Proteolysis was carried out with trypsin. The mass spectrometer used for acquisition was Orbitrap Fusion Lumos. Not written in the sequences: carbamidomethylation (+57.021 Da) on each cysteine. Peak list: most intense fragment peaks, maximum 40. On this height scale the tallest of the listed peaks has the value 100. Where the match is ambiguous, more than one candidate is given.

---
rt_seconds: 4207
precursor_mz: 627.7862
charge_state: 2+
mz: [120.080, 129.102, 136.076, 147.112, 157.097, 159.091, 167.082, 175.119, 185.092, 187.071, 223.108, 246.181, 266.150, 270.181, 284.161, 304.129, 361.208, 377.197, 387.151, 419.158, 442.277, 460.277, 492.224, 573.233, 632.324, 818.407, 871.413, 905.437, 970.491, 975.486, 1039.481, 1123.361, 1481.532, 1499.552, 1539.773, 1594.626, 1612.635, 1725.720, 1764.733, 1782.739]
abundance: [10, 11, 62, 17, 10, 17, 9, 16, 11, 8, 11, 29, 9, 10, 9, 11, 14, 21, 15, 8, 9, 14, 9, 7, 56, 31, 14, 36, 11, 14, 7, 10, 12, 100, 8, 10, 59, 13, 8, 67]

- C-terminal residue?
  The residue is lysine (K).

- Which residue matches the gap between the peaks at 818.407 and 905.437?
  The match is serine (S): gap 87.030, residue mass 87.032.

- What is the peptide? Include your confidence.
  EGYSWGDVDVK (99%)

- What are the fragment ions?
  {"imm Y": 136.08, "y6": 632.32, "y8": 905.44, "y7": 818.41, "y2": 246.18, "y1": 147.11, "imm W": 159.09, "int(GDVD)": 387.15, "y3": 361.21, "y4": 460.28, "y1-H2O": 129.10, "b2": 187.07, "b4-H2O": 419.16}